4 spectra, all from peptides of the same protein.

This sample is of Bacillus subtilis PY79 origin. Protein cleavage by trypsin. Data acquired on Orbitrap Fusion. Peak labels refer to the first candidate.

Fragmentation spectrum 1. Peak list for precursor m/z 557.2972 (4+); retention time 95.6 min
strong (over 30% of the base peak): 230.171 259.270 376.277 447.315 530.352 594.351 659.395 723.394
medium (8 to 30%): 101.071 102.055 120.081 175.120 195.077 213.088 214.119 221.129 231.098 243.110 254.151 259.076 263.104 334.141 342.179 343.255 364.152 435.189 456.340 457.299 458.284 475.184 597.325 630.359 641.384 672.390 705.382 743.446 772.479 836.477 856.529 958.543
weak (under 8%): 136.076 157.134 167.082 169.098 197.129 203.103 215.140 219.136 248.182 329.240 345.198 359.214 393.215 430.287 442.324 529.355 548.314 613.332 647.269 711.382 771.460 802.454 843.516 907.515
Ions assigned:
* 376.28 = y1 +K(+229.16)
* 447.32 = y2 +A
* 594.35 = y3 +M(+15.99)
* 723.39 = y4 +E
* 836.48 = y5 +I
* 907.52 = y6 +A
* 214.12 = b2 +VN
* 342.18 = b3 +Q
* 613.33 = b6 +IGT
* 430.29 = y2-NH3
* 530.35 = y3-CH4SO
* 659.40 = y4-CH4SO
* 705.38 = y4-H2O
* 772.48 = y5-CH4SO
* 843.52 = y6-CH4SO
* 958.54 = y7-CH4SO
* 334.14 = int. FDA
* 364.15 = int. TFD
* 435.19 = int. TFDA
* 101.07 = imm. Q
* 102.06 = imm. E
* 120.08 = imm. F
* 230.17 = whole tag
Best hit: VNQIGTLTETFDAIEM(+15.99)AK(+229.16)
Confidence in the match: very high

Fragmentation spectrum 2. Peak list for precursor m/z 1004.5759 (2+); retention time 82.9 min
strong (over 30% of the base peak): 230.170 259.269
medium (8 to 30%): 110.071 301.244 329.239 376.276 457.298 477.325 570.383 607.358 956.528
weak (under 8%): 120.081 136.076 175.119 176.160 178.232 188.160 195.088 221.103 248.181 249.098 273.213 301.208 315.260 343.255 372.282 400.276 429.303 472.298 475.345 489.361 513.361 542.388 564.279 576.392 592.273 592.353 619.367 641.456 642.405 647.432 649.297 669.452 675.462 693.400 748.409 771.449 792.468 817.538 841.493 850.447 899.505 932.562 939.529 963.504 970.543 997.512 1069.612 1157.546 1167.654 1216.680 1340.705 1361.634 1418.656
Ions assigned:
* 376.28 = y1 +K(+229.16)
* 477.33 = y2 +T
* 592.35 = y3 +N(+0.98)
* 693.40 = y4 +T
* 792.47 = y5 +V
* 939.53 = y6 +F
* 1167.65 = y8 +DL
* 329.24 = b1 +(+229.16)-V
* 457.30 = b2 +Q
* 570.38 = b3 +L
* 669.45 = b4 +V
* 841.49 = b6 +GD
* 956.53 = b7 +D
* 1069.61 = b8 +L
* 1216.68 = b9 +F
* 301.24 = a1
* 429.30 = a2
* 542.39 = a3
* 641.46 = a4
* 120.08 = imm. F
* 230.17 = whole tag
Best hit: (+229.16)-VQLVGDDLFVTN(+0.98)TK(+229.16)
Confidence in the match: very high

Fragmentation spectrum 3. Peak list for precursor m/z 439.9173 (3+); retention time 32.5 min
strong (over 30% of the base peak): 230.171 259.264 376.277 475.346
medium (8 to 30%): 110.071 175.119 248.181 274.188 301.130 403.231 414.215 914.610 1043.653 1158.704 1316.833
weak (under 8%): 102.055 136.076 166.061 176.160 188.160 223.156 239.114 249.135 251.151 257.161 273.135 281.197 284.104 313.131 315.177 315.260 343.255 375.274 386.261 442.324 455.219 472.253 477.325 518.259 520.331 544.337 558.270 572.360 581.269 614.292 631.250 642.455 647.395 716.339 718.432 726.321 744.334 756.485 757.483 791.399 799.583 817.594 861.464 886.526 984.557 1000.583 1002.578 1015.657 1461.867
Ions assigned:
* 376.28 = y1 +K(+229.16)
* 475.35 = y2 +V
* 301.13 = b2 +YH
* 414.22 = b3 +L
* 558.27 = b5 +SG
* 744.33 = b7 +EG
* 886.53 = y7-H2O
* 1000.58 = y8-NH3
* 726.32 = b7-H2O
* 273.14 = a2
* 716.34 = a7
* 102.06 = imm. E
* 110.07 = imm. H
* 136.08 = imm. Y
* 230.17 = whole tag
Best hit: YHLSGEGVVK(+229.16)
Confidence in the match: very high

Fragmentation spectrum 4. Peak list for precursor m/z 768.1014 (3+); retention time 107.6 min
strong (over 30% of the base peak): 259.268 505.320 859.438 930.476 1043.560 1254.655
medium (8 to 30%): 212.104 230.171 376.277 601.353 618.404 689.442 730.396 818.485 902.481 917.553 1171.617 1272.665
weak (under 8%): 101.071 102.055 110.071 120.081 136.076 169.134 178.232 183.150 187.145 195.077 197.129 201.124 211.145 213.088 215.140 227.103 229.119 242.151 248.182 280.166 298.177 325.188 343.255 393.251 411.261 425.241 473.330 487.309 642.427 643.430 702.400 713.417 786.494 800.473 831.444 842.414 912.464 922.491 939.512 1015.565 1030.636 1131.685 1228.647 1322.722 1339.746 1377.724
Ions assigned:
* 376.28 = y1 +K(+229.16)
* 505.32 = y2 +E
* 618.40 = y3 +I
* 689.44 = y4 +A
* 818.49 = y5 +E
* 917.55 = y6 +V
* 1030.64 = y7 +I
* 1131.69 = y8 +T
* 343.26 = b1 +(+229.16)-L
* 487.31 = b3 +GS
* 601.35 = b4 +N
* 730.40 = b5 +E
* 859.44 = b6 +E
* 930.48 = b7 +A
* 1043.56 = b8 +L
* 1171.62 = b9 +Q
* 1272.67 = b10 +T
* 800.47 = y5-H2O
* 842.41 = b6-NH3
* 912.46 = b7-H2O
* 1254.66 = b10-H2O
* 702.40 = a5
* 831.44 = a6
* 902.48 = a7
* 1015.57 = a8
* 187.15 = int. TI-CO
* 197.13 = int. TI-H2O
* 201.12 = int. VE-CO
* 215.14 = int. TI
* 229.12 = int. VE
* 242.15 = int. LQ
* 101.07 = imm. Q
* 102.06 = imm. E
* 230.17 = whole tag
Best hit: (+229.16)-LGSNEEALQTIVEAIEK(+229.16)
Confidence in the match: very high

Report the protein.
Enolase (eno, P37869).

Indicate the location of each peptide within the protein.
LGSNEEALQTIVEAIEK (212-228), YHLSGEGVVK (256-265), VQLVGDDLFVTNTK (309-322), VNQIGTLTETFDAIEMAK (340-357).

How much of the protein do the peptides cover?
Coverage = 59/430 residues = 14%.